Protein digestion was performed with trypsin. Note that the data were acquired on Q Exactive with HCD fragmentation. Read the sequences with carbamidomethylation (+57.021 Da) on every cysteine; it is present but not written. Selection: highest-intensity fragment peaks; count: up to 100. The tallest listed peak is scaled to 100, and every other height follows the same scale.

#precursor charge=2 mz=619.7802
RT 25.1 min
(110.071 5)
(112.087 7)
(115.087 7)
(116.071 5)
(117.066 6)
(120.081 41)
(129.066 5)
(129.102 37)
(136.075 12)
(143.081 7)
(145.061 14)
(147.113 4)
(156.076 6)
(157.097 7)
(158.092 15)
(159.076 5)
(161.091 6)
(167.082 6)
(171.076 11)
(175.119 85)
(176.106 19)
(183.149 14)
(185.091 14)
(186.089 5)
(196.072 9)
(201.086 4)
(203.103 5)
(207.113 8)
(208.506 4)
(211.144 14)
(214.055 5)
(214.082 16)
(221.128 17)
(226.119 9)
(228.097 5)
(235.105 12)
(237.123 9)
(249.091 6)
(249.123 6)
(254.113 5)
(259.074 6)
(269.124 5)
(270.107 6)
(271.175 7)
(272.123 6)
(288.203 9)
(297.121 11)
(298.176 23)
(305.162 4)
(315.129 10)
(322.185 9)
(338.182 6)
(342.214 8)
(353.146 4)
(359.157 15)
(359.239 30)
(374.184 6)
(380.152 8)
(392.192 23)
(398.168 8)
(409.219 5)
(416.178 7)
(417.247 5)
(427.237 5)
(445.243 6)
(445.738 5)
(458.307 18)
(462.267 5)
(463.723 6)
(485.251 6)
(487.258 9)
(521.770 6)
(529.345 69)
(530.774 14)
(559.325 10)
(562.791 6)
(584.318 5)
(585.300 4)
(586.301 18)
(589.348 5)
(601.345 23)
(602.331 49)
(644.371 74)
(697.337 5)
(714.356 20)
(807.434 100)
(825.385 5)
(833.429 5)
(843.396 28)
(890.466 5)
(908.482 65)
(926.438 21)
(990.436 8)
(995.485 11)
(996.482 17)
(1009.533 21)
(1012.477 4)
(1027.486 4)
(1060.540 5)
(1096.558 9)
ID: FTM[Oxidation]EQTFYR (prob. 0.99)
Modified residues: oxidation on M3
Chemical formula: C56H79N13O17S
Bonds covered: 7 of 8
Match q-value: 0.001
Neutral mass: 1237.546 Da
Residues the ladder does not order: F1-T2
Peak annotations:
y1	175.119
y2	338.182
y3	485.251
y4	586.301
y5	714.356
y6	843.396
y7	990.436
b2	249.123
y1-NH3	158.092
y5-NH3	697.337
y6-H2O	825.385
y7-CH4SO	926.438
y8-CH4SO	1027.486
a2	221.128
Imm-R-NH3	112.087
Imm-F	120.081
Imm-Y	136.075